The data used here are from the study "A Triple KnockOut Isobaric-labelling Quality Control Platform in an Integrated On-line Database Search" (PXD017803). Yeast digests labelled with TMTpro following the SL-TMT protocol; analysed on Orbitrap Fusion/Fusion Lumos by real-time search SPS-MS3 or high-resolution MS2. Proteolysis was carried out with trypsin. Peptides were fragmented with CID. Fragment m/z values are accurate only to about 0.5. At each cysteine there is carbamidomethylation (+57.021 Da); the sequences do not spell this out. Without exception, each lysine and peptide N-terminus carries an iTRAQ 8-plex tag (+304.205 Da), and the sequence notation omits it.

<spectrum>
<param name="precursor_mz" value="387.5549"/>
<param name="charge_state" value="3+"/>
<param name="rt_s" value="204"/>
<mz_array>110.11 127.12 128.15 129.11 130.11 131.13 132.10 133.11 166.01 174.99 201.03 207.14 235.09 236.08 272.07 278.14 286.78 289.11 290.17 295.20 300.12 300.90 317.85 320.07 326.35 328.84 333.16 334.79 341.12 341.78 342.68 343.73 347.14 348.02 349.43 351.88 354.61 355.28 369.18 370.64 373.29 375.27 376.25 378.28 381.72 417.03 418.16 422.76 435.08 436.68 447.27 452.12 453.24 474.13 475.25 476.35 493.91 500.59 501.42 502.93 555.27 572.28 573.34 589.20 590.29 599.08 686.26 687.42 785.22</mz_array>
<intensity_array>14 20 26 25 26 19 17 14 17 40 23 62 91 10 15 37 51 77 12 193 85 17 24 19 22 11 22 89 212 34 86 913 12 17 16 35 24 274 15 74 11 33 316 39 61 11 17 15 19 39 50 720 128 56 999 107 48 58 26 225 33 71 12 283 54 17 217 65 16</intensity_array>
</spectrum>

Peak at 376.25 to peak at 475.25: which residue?
The observed gap, 99.00, agrees with the residue mass of valine (V), 99.07.

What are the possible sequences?
AVPHYNR
Posterior probability: 0.99

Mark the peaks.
{"y1+": 174.99, "y2+": 289.11, "y3+": 452.12, "y4+": 589.20, "y4++": 295.20, "y5+": 686.26, "y5++": 343.73, "b1+": 376.25, "b2+": 475.25, "b3+": 572.28, "b4++": 355.28, "b5++": 436.68, "b6++": 493.91, "a2+": 447.27, "y3+ isotope": 453.24, "b2+ isotope": 476.35, "b3+ isotope": 573.34, "y4+ isotope": 590.29, "y5+ isotope": 687.42}